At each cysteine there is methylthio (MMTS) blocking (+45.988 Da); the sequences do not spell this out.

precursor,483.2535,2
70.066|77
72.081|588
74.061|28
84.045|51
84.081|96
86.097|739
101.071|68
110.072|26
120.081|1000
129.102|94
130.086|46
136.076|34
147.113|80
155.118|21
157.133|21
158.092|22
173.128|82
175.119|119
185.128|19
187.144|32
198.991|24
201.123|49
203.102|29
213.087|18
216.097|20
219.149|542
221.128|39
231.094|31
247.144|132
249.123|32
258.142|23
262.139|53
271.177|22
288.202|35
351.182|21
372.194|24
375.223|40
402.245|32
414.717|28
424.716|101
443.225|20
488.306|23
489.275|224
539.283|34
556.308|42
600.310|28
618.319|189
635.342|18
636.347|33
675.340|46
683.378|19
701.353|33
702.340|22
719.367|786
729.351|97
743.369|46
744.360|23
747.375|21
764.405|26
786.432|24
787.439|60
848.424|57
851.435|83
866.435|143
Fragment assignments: 175.119 -> y1 +R, 288.202 -> y2 +L, 402.245 -> y3 +N, 489.275 -> y4 +S, 618.319 -> y5 +E, 719.367 -> y6 +T, 866.435 -> y7 +F, 247.144 -> b2 +VF, 158.092 -> y1-NH3, 271.177 -> y2-NH3, 600.310 -> y5-H2O, 701.353 -> y6-H2O, 702.340 -> y6-NH3, 351.182 -> y6-H2O(2+), 848.424 -> y7-H2O, 424.716 -> y7-H2O(2+), 219.149 -> a2, 221.128 -> int FT-CO, 249.123 -> int FT, 72.081 -> imm V, 74.061 -> imm T, 84.045 -> imm E-H2O, 86.097 -> imm L/I, 120.081 -> imm F
Best match: VFTESNLR
Posterior probability: 90%
Other candidates: none close
PTMs: none; Chemical formula: C42H68N12O14; Theoretical neutral mass: 964.4978 Da; Cleavages seen: 7 of 7; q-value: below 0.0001; From protein: RNA-binding protein MRN1 (MRN1, Q08925); Protein positions: 541-548; Observed mass: 964.492 Da; Residues the ladder does not order: none

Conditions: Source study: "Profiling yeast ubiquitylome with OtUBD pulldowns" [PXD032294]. The sample was taken from Saccharomyces cerevisiae. Experimental condition: material: whole cell lysate, affinity pulldown eluate; medium: YPD; time: mid-exponential phase. Digest: trypsin. Instrument used: Q Exactive.